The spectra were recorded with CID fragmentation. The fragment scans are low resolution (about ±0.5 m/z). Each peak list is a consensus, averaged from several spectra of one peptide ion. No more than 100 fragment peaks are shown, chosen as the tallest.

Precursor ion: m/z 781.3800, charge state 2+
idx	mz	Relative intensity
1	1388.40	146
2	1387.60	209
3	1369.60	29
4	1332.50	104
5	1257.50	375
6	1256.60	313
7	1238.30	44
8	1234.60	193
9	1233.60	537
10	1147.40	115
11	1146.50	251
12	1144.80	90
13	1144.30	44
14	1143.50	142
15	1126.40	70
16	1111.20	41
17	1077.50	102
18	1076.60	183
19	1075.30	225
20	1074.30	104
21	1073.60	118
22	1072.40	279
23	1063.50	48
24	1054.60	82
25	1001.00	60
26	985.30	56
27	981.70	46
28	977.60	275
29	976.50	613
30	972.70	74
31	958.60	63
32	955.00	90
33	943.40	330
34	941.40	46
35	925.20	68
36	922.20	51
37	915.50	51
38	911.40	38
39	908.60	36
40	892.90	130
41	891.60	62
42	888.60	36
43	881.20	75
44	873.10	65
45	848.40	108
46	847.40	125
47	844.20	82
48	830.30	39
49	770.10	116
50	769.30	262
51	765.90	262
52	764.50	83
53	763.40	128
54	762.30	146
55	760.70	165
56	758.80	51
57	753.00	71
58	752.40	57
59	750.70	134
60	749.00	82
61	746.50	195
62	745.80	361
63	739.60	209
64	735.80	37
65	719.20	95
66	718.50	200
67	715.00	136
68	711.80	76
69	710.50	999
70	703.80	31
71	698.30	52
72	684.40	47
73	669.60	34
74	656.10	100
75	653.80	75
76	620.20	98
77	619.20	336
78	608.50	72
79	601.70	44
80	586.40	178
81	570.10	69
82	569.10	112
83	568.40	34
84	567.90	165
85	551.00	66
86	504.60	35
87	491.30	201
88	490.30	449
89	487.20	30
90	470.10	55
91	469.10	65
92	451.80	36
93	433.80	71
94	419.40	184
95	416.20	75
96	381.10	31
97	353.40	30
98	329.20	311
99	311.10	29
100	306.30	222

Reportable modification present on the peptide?
No modification to report.

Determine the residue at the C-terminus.
R, arginine.

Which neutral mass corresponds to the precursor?
Neutral mass = 2 × (m/z − 1.00728) = 1560.745 Da.

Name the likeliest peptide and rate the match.
NDVSAVEEVEALMR
Conf.: 99%

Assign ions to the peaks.
306.30 = y2, 311.10 = b3-H2O, 329.20 = b3, 416.20 = b4, 419.40 = y3, 469.10 = b5-H2O, 487.20 = b5, 490.30 = y4, 491.30 = y4 iso1, 568.40 = b6-H2O, 586.40 = b6, 619.20 = y5, 620.20 = y5 iso1, 698.30 = b7-NH3, 718.50 = y6, 844.20 = b8, 847.40 = y7, 943.40 = b9, 958.60 = y8-H2O, 976.50 = y8, 977.60 = y8 iso1, 1054.60 = b10-H2O, 1072.40 = b10, 1073.60 = b10 iso1, 1075.30 = y9, 1126.40 = b11-NH3, 1143.50 = b11, 1144.30 = b11 iso1, 1146.50 = y10, 1147.40 = y10 iso1, 1233.60 = y11, 1234.60 = y11 iso1, 1256.60 = b12, 1332.50 = y12, 1369.60 = b13-H2O, 1387.60 = b13, 1388.40 = b13 iso1

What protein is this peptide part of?
Flagellar secretion chaperone FliS (fliS, P26608), residues 103 to 116.

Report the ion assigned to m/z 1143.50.
The m/z 1143.50 peak is b11, meaning the first 11 residues (NDVSAVEEVEA), charge 1+.

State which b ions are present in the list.
b3, b4, b5, b6, b8, b9, b10, b11, b12 and b13.

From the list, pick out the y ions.
y2, y3, y4, y5, y6, y7, y8, y9, y10, y11 and y12.